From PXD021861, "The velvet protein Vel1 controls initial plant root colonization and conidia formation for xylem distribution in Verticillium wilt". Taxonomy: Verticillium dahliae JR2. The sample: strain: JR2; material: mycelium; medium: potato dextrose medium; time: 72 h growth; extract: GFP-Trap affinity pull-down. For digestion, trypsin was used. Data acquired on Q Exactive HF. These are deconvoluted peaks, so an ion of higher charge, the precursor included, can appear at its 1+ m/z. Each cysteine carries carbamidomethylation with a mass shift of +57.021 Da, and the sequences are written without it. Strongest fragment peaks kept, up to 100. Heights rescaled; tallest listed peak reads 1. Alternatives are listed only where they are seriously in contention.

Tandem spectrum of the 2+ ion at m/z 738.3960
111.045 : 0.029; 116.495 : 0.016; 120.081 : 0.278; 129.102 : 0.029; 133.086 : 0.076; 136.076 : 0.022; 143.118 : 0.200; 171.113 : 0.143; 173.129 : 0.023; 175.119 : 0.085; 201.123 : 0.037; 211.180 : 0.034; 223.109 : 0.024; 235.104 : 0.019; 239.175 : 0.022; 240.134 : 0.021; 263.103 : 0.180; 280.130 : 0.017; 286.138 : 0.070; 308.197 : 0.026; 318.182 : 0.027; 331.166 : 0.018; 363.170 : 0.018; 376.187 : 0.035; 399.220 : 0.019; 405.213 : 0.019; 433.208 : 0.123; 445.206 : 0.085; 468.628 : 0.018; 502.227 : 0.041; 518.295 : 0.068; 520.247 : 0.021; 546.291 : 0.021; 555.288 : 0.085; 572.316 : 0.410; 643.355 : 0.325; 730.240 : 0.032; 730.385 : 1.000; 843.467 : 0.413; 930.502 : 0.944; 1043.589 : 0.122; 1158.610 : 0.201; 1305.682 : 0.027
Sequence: GIFDLSISAPTQAR
Certainty: high, 99%
Mods: none
Molecular formula: C65H106N18O21
Intensity explained: 88%
Observed mass: 1474.777 Da
Ions assigned: 120.081 = imm(F); 143.118 = a2; 171.113 = b2; 173.129 = internal LS-CO; 175.119 = y1; 201.123 = internal LS; 263.103 = internal FD; 318.182 = b3; 376.187 = internal IFD; 405.213 = a4; 433.208 = b4; 518.295 = a5; 546.291 = b5; 555.288 = y5-NH3; 572.316 = y5; 643.355 = y6; 730.385 = y7; 843.467 = y8; 930.502 = y9; 1043.589 = y10; 1158.610 = y11; 1305.682 = y12